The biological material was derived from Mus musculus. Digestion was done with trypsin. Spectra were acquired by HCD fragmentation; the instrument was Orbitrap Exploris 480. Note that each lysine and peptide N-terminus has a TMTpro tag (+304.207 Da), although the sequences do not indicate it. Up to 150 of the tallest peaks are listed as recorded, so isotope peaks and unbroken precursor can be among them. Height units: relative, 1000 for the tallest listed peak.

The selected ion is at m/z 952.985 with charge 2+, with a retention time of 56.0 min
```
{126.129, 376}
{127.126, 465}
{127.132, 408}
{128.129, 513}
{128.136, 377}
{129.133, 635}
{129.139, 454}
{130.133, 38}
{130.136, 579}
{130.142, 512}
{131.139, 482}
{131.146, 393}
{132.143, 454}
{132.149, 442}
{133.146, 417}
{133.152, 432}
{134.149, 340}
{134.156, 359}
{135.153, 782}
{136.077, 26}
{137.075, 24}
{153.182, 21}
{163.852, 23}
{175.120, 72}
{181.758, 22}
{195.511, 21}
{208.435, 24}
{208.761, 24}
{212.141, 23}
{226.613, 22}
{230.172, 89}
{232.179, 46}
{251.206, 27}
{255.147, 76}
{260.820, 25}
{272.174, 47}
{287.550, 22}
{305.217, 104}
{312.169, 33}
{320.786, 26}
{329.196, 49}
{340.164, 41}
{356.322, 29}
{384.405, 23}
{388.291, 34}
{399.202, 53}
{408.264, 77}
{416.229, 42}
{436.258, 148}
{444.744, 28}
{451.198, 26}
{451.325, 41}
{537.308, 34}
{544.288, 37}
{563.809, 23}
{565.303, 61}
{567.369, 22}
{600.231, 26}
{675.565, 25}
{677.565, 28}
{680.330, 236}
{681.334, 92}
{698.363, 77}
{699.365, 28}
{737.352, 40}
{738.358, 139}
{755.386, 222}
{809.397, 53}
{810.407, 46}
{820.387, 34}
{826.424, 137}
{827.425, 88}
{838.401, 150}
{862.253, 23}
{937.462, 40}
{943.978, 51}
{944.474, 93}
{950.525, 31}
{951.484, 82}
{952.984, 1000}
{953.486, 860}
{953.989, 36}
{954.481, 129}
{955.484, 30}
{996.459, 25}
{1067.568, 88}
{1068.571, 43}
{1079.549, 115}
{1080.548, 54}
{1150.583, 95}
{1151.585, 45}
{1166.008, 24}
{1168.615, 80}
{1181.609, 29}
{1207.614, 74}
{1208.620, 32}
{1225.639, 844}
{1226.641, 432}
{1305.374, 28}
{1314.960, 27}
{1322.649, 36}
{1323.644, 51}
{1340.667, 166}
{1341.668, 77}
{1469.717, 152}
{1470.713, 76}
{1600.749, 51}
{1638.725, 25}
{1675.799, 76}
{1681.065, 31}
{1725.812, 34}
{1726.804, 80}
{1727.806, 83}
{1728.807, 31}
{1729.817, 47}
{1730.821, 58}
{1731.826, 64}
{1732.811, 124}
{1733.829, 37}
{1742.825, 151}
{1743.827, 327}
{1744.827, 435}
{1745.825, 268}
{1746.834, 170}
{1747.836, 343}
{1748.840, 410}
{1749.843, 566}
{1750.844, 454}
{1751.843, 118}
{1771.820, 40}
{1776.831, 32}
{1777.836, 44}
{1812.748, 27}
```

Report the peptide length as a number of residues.
The peptide is 17 residues long.

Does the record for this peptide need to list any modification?
No, none.

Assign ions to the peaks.
ion	m/z
y1+ +R	175.120
y2+ +P	272.174
y3+ +G	329.196
y4+ +S	416.229
y6+ +GA	544.288
y8+ +PG	698.363
y9+ +G	755.386
y10+ +A	826.424
y12+ +LQ	1067.568
y13+ +T	1168.615
y14+ +G	1225.639
y15+ +D	1340.667
y16+ +E	1469.717
b1+ +M	436.258
b2+ +E	565.303
b3+ +D	680.330
b4+ +G	737.352
b5+ +T	838.401
b7+ +LQ	1079.549
b8+ +A	1150.583
b9+ +G	1207.614
y2-NH3+	255.147
y3-NH3+	312.169
y4-NH3+	399.202
y9-NH3+	738.358
y10-NH3+	809.397
y11-NH3+	937.462
y15-H2O+	1322.649
y15-NH3+	1323.644
b5-H2O+	820.387
a1+	408.264
a2+	537.308
a5+	810.407
prec-H2O++	943.978
prec-NH3++	944.474
prec++	952.984
cleaved tag	305.217
reporter ion	126.129
reporter ion	127.126
reporter ion	127.132
reporter ion	128.129
reporter ion	128.136
reporter ion	129.133
reporter ion	129.139
reporter ion	130.133
reporter ion	130.136
reporter ion	130.142
reporter ion	131.139
reporter ion	131.146
reporter ion	132.143
reporter ion	132.149
reporter ion	133.146
reporter ion	133.152
reporter ion	134.149
reporter ion	134.156
reporter ion	135.153
b3+ 13C	681.334
y8+ 13C	699.365
y10+ 13C	827.425
prec++ 13C	953.486
prec++ 13C2	953.989
y12+ 13C	1068.571
b7+ 13C	1080.548
b8+ 13C	1151.585
b9+ 13C	1208.620
y14+ 13C	1226.641
y15+ 13C	1341.668
y16+ 13C	1470.713

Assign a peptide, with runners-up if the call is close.
MEDGTLQAGPGGASGPR
Est. probability: 99%
Alternatives: none close

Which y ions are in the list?
y1, y2, y3, y4, y6, y8, y9, y10, y12, y13, y14, y15 and y16.

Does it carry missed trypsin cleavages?
Missed sites: 0.

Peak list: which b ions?
b1, b2, b3, b4, b5, b7, b8 and b9.